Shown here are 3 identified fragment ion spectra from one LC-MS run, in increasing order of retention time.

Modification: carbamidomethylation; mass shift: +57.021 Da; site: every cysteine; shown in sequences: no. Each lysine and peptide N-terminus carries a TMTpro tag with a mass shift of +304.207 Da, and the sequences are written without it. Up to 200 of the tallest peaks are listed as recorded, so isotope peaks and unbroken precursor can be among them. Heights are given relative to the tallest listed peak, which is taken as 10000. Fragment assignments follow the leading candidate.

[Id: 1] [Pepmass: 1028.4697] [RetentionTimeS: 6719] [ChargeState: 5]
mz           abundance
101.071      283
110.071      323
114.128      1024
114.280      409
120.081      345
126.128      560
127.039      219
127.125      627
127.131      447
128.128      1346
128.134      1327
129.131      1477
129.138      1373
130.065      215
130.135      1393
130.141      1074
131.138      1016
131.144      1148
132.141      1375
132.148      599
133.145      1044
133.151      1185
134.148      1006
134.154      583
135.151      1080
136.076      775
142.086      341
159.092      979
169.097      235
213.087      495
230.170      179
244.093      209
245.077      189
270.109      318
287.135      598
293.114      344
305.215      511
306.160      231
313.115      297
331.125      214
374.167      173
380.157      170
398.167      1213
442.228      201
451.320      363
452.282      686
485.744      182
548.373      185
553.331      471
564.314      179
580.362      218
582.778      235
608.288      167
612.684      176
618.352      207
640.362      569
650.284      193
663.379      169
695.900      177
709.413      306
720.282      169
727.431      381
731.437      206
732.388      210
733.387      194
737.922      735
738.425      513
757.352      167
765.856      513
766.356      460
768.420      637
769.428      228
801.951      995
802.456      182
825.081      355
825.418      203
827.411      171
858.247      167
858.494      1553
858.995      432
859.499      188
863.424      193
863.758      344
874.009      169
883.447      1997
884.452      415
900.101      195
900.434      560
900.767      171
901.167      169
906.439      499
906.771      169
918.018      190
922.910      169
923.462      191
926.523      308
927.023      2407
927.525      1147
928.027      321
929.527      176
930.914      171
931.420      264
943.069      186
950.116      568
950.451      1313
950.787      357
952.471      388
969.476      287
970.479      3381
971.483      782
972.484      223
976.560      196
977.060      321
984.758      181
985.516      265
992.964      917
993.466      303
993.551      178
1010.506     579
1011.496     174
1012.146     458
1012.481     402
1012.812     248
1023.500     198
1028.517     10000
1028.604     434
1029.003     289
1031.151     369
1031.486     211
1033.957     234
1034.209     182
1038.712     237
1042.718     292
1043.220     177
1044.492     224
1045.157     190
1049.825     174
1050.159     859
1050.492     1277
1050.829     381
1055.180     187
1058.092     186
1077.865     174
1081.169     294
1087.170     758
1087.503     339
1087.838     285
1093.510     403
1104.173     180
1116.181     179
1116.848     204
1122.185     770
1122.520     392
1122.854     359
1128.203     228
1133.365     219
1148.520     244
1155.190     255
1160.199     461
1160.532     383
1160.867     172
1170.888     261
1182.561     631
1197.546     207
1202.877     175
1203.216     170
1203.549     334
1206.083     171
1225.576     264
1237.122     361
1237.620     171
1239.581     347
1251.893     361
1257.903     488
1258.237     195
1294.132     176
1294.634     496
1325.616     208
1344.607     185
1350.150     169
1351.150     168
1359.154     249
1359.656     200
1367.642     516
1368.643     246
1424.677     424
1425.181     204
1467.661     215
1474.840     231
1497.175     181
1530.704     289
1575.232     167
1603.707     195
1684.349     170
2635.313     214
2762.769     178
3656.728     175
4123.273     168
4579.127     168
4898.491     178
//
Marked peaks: 451.320 [y1+]; 580.362 [y2+]; 727.431 [y3+]; 985.516 [y5+]; 709.413 [y6++]; 1474.840 [y7+]; 737.922 [y7++]; 801.951 [y8++]; 858.494 [y9++]; 927.023 [y10++]; 618.352 [y10+++]; 976.560 [y11++]; 1058.092 [y12++]; 1237.122 [y14++]; 825.081 [y14+++]; 1294.634 [y15++]; 863.424 [y15+++]; 1359.154 [y16++]; 906.439 [y16+++]; 1424.677 [y17++]; 950.116 [y17+++]; 1012.146 [y18+++]; 1031.151 [y19+++]; 1050.159 [y20+++]; 1122.185 [y22+++]; 1160.199 [y23+++]; 452.282 [b1+]; 553.331 [b2+]; 640.362 [b3+]; 768.420 [b4+]; 883.447 [b5+]; 970.479 [b6+]; 1182.561 [b8+]; 1239.581 [b9+]; 1367.642 [b10+]; 1530.704 [b11+]; 918.018 [y10-H2O++]; 1350.150 [y16-H2O++]; 952.471 [b6-H2O+]; 213.087 [int(PD)]; 244.093 [int(QD)]; 245.077 [int(ED)]; 270.109 [int(PDG)]; 293.114 [int(YE)]; 313.115 [int(SQD-H2O)]; 331.125 [int(SQD)]; 398.167 [int(PDGQ)]; 101.071 [imm Q]; 110.071 [imm H]; 120.081 [imm F]; 136.076 [imm Y]; 159.092 [imm W]; 305.215 [tag ion]; 126.128 [tag reporter]; 127.125 [tag reporter]; 127.131 [tag reporter]; 128.128 [tag reporter]; 128.134 [tag reporter]; 129.131 [tag reporter]; 129.138 [tag reporter]; 130.135 [tag reporter]; 130.141 [tag reporter]; 131.138 [tag reporter]; 131.144 [tag reporter]; 132.141 [tag reporter]; 132.148 [tag reporter]; 133.145 [tag reporter]; 133.151 [tag reporter]; 134.148 [tag reporter]; 134.154 [tag reporter]; 135.151 [tag reporter]; 738.425 [y7++ isotope]; 769.428 [b4+ isotope]; 802.456 [y8++ isotope]; 825.418 [y14+++ isotope]; 858.995 [y9++ isotope]; 859.499 [y9++ 2nd isotope]; 863.758 [y15+++ isotope]; 884.452 [b5+ isotope]; 906.771 [y16+++ isotope]; 927.525 [y10++ isotope]; 928.027 [y10++ 2nd isotope]; 950.451 [y17+++ isotope]; 950.787 [y17+++ 2nd isotope]; 971.483 [b6+ isotope]; 972.484 [b6+ 2nd isotope]; 977.060 [y11++ isotope]; 1012.481 [y18+++ isotope]; 1012.812 [y18+++ 2nd isotope]; 1031.486 [y19+++ isotope]; 1050.492 [y20+++ isotope]; 1050.829 [y20+++ 2nd isotope]; 1122.520 [y22+++ isotope]; 1122.854 [y22+++ 2nd isotope]; 1160.532 [y23+++ isotope]; 1160.867 [y23+++ 2nd isotope]; 1237.620 [y14++ isotope]; 1359.656 [y16++ isotope]; 1368.643 [b10+ isotope]; 1425.181 [y17++ isotope]
Best hit: FTSQDSPDGQYENSEGGWMEDY(ph)DYVHLQGKEEFEK with an M+1 precursor
Assignment confidence: 85%
Could also be: FTSQDSPDGQYENSEGGWMEDYDY(ph)VHLQGKEEFEK with an M+1 precursor (prob. 10%)
Cleavages seen: 30 of 34

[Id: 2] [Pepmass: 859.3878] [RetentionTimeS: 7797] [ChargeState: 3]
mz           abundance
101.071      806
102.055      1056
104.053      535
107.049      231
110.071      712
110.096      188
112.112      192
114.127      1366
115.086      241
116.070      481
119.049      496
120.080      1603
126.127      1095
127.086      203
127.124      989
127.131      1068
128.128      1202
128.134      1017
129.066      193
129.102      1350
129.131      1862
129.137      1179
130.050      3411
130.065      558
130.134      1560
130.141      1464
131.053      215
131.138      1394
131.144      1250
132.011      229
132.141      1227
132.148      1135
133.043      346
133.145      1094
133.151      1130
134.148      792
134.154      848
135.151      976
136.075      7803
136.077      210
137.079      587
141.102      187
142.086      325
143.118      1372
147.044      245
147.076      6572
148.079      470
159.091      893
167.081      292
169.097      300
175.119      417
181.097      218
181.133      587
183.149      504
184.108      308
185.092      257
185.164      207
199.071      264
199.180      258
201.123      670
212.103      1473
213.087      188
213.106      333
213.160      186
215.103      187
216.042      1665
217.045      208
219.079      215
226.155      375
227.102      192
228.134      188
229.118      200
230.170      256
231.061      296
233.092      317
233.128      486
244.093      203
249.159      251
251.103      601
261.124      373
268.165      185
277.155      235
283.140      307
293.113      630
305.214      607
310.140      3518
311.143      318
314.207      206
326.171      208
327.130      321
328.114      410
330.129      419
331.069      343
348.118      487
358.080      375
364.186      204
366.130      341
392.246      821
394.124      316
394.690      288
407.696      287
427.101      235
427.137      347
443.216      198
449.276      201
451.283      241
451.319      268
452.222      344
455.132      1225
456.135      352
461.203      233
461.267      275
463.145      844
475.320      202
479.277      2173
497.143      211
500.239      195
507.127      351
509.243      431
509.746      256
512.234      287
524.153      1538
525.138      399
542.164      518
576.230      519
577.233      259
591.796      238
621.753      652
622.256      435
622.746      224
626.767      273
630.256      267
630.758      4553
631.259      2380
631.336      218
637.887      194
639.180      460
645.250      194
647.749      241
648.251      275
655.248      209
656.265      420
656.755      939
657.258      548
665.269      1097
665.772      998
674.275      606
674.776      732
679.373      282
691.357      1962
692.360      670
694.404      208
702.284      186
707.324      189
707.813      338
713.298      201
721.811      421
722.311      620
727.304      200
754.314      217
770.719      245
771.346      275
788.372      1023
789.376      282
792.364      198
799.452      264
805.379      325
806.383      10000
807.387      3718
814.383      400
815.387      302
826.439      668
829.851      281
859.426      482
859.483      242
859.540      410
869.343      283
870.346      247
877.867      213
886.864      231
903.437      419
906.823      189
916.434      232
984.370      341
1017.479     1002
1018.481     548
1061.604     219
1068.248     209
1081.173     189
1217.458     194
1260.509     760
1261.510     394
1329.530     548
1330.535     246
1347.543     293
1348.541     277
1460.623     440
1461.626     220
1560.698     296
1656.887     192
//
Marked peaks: 147.076 [y1+]; 310.140 [y2+]; 392.246 [b1+]; 479.277 [b2+]; 691.357 [b4+]; 806.383 [b5+]; 903.437 [b6+]; 1017.479 [b7+]; 1260.509 [b8+]; 1347.543 [b9+]; 1460.623 [b10+]; 129.066 [y1-H2O+]; 293.113 [y2-NH3+]; 461.267 [b2-H2O+]; 788.372 [b5-H2O+]; 1329.530 [b9-H2O+]; 451.283 [a2+]; 167.081 [int(SP-H2O)]; 184.108 [int(PN-CO)]; 185.092 [int(SP)]; 185.164 [int(LV-CO)]; 201.123 [int(SL)]; 212.103 [int(PN)]; 213.087 [int(PD)]; 213.160 [int(LV)]; 215.103 [int(VD)]; 231.061 [int(DD)]; 233.092 [int(YS-H2O)]; 249.159 [int(LY-CO)]; 251.103 [int(YS)]; 277.155 [int(LY)]; 314.207 [int(SLL)]; 327.130 [int(DPN)]; 328.114 [int(PDD)]; 330.129 [int(VDD)]; 331.069 [int(Y(ph)S)]; 348.118 [int(DYS-H2O)]; 358.080 [int(NY(ph))]; 364.186 [int(YSL)]; 366.130 [int(DYS)]; 394.124 [int(DDY)]; 455.132 [int(PNY(ph))]; 542.164 [int(PNY(ph)S)]; 655.248 [int(PNY(ph)SL)]; 754.314 [int(PNY(ph)SLV)]; 101.071 [imm Q]; 136.075 [imm Y]; 216.042 [imm Y(ph)]; 305.214 [tag ion]; 126.127 [tag reporter]; 127.124 [tag reporter]; 127.131 [tag reporter]; 128.128 [tag reporter]; 128.134 [tag reporter]; 129.131 [tag reporter]; 129.137 [tag reporter]; 130.134 [tag reporter]; 130.141 [tag reporter]; 131.138 [tag reporter]; 131.144 [tag reporter]; 132.141 [tag reporter]; 132.148 [tag reporter]; 133.145 [tag reporter]; 133.151 [tag reporter]; 134.148 [tag reporter]; 134.154 [tag reporter]; 135.151 [tag reporter]; 137.079 [imm Y isotope]; 148.079 [y1+ isotope]; 213.106 [int(PN) isotope]; 217.045 [imm Y(ph) isotope]; 311.143 [y2+ isotope]; 456.135 [int(PNY(ph)) isotope]; 692.360 [b4+ isotope]; 789.376 [b5-H2O+ isotope]; 807.387 [b5+ isotope]; 1018.481 [b7+ isotope]; 1261.510 [b8+ isotope]; 1330.535 [b9-H2O+ isotope]; 1348.541 [b9+ isotope]; 1461.626 [b10+ isotope]
Best hit: SSPDDPNY(ph)SLVDDYSLLYQ with an M+1 precursor
Assignment confidence: 99%
Cleavages seen: 11 of 18

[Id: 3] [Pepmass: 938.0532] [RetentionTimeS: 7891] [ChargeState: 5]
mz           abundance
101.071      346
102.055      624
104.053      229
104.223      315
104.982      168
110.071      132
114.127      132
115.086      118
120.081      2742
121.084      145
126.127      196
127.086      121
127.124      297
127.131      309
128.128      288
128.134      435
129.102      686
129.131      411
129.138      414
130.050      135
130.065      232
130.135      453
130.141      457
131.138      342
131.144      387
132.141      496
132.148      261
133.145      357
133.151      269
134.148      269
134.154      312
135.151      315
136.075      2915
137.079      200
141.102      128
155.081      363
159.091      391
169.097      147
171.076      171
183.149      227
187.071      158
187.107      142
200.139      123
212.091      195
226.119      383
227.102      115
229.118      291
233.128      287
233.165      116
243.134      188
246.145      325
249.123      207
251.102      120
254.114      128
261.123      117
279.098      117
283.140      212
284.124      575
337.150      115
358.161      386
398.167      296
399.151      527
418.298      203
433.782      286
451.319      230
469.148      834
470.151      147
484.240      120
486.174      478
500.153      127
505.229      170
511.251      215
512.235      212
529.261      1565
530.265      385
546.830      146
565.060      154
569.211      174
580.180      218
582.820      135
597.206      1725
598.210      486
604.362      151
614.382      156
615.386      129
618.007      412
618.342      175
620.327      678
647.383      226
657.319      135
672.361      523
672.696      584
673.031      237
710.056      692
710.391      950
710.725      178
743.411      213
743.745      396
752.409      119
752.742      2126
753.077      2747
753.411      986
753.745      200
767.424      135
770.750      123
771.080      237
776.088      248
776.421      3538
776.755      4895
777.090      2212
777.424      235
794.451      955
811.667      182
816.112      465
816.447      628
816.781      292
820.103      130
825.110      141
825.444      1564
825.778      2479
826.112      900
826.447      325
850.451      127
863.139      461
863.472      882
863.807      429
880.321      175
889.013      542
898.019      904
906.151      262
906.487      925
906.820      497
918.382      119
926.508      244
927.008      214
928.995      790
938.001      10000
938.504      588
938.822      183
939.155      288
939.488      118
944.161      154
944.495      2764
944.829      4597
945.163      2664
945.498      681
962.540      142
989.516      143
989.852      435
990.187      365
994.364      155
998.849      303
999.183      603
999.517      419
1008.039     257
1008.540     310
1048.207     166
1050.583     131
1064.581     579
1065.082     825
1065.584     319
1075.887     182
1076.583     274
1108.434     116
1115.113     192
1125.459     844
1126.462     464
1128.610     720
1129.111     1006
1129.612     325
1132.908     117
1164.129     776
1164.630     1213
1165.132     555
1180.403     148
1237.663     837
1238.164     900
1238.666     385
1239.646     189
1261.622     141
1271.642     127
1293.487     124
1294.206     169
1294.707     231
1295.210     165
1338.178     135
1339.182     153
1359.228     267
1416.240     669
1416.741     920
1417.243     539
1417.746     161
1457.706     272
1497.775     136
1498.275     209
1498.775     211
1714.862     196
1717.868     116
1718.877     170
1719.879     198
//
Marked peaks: 246.145 [y2+]; 529.261 [y5+]; 657.319 [y6+]; 1125.459 [y9+]; 433.782 [b2++]; 546.830 [b4++]; 926.508 [b10++]; 618.007 [b10+++]; 1008.039 [b11++]; 672.361 [b11+++]; 1064.581 [b12++]; 710.056 [b12+++]; 1128.610 [b13++]; 752.742 [b13+++]; 1164.129 [b14++]; 776.421 [b14+++]; 1237.663 [b15++]; 825.444 [b15+++]; 1294.206 [b16++]; 863.139 [b16+++]; 906.151 [b17+++]; 1416.240 [b18++]; 944.495 [b18+++]; 1497.775 [b19++]; 998.849 [b19+++]; 229.118 [y2-NH3+]; 358.161 [y3-NH3+]; 511.251 [y5-H2O+]; 512.235 [y5-NH3+]; 1108.434 [y9-NH3+]; 127.086 [int(PG-CO)]; 155.081 [int(PG)]; 187.071 [int(GE)]; 226.119 [int(PQ)]; 227.102 [int(EP)]; 243.134 [int(LE)]; 249.123 [int(TF)]; 251.102 [int(DY-CO)]; 279.098 [int(DY)]; 283.140 [int(QPG)]; 284.124 [int(PGE)]; 398.167 [int(PGEN)]; 469.148 [int(PQY(ph))]; 500.153 [int(QY(ph)Q)]; 505.229 [int(FLED)]; 597.206 [int(PQY(ph)Q)]; 101.071 [imm Q]; 102.055 [imm E]; 120.081 [imm F]; 136.075 [imm Y]; 126.127 [tag reporter]; 127.124 [tag reporter]; 127.131 [tag reporter]; 128.128 [tag reporter]; 128.134 [tag reporter]; 129.131 [tag reporter]; 129.138 [tag reporter]; 130.135 [tag reporter]; 130.141 [tag reporter]; 131.138 [tag reporter]; 131.144 [tag reporter]; 132.141 [tag reporter]; 132.148 [tag reporter]; 133.145 [tag reporter]; 133.151 [tag reporter]; 134.148 [tag reporter]; 134.154 [tag reporter]; 135.151 [tag reporter]; 121.084 [imm F isotope]; 137.079 [imm Y isotope]; 470.151 [int(PQY(ph)) isotope]; 530.265 [y5+ isotope]; 598.210 [int(PQY(ph)Q) isotope]; 618.342 [b10+++ isotope]; 672.696 [b11+++ isotope]; 673.031 [b11+++ 2nd isotope]; 710.391 [b12+++ isotope]; 710.725 [b12+++ 2nd isotope]; 753.077 [b13+++ isotope]; 753.411 [b13+++ 2nd isotope]; 753.745 [b13+++ 3rd isotope]; 776.755 [b14+++ isotope]; 777.090 [b14+++ 2nd isotope]; 777.424 [b14+++ 3rd isotope]; 825.778 [b15+++ isotope]; 826.112 [b15+++ 2nd isotope]; 826.447 [b15+++ 3rd isotope]; 863.472 [b16+++ isotope]; 863.807 [b16+++ 2nd isotope]; 906.487 [b17+++ isotope]; 906.820 [b17+++ 2nd isotope]; 927.008 [b10++ isotope]; 944.829 [b18+++ isotope]; 945.163 [b18+++ 2nd isotope]; 945.498 [b18+++ 3rd isotope]; 999.183 [b19+++ isotope]; 999.517 [b19+++ 2nd isotope]; 1008.540 [b11++ isotope]; 1065.082 [b12++ isotope]; 1065.584 [b12++ 2nd isotope]; 1126.462 [y9+ isotope]; 1129.111 [b13++ isotope]; 1129.612 [b13++ 2nd isotope]; 1164.630 [b14++ isotope]; 1165.132 [b14++ 2nd isotope]; 1238.164 [b15++ isotope]; 1238.666 [b15++ 2nd isotope]; 1294.707 [b16++ isotope]; 1295.210 [b16++ 2nd isotope]; 1416.741 [b18++ isotope]; 1417.243 [b18++ 2nd isotope]; 1417.746 [b18++ 3rd isotope]; 1498.275 [b19++ isotope]; 1498.775 [b19++ 2nd isotope]
Best hit: KEPEERPTFEYLQAFLEDYFTSTEPQY(ph)QPGENL with an M+2 precursor
Assignment confidence: 98%
Cleavages seen: 16 of 32

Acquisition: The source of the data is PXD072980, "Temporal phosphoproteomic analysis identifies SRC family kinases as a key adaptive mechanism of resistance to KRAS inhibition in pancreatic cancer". The sample is from Homo sapiens. Sample conditions: strain: Panc 04.03; material: pancreatic cancer cells. enzyme=trypsin. Data were collected with HCD fragmentation on Orbitrap Exploris 480.